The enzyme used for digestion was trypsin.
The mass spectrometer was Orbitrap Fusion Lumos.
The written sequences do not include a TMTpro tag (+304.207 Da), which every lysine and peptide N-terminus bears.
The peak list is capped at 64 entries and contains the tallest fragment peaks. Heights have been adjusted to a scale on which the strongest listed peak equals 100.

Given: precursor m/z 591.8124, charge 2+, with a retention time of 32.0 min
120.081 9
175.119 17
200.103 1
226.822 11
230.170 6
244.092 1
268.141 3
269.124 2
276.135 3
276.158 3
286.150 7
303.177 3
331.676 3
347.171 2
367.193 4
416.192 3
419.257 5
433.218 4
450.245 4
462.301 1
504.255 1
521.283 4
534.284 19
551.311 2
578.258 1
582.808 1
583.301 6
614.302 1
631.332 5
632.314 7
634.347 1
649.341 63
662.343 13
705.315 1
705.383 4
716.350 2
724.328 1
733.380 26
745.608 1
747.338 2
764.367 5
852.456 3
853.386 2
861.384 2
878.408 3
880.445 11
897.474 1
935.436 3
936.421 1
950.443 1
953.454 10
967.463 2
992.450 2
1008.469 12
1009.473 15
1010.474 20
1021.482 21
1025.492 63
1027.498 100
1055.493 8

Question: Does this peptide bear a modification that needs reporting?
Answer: No modifications to list.

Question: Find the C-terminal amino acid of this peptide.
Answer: Arginine [R].

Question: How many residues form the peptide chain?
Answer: 7 residues long.

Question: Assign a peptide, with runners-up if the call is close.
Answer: NDQAFQR
Confidence: very strong

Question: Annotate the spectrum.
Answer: 175.119 -> y1, 303.177 -> y2, 450.245 -> y3, 521.283 -> y4, 649.341 -> y5, 764.367 -> y6, 419.257 -> b1, 534.284 -> b2, 662.343 -> b3, 733.380 -> b4, 880.445 -> b5, 286.150 -> y2-NH3, 433.218 -> y3-NH3, 504.255 -> y4-NH3, 632.314 -> y5-NH3, 747.338 -> y6-NH3, 716.350 -> b4-NH3, 634.347 -> a3, 705.383 -> a4, 852.456 -> a5, 582.808 -> prec-H2O^2, 583.301 -> prec-NH3^2, 347.171 -> internal-QAF, 120.081 -> immonium F

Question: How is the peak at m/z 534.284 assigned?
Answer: The m/z 534.284 peak is b2, meaning the first 2 residues (ND), charge 1+.

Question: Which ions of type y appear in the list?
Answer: y1, y2, y3, y4, y5 and y6.

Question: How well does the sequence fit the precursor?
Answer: Theoretical m/z 591.8130; mass error -1.0 ppm.

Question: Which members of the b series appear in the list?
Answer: b1, b2, b3, b4 and b5.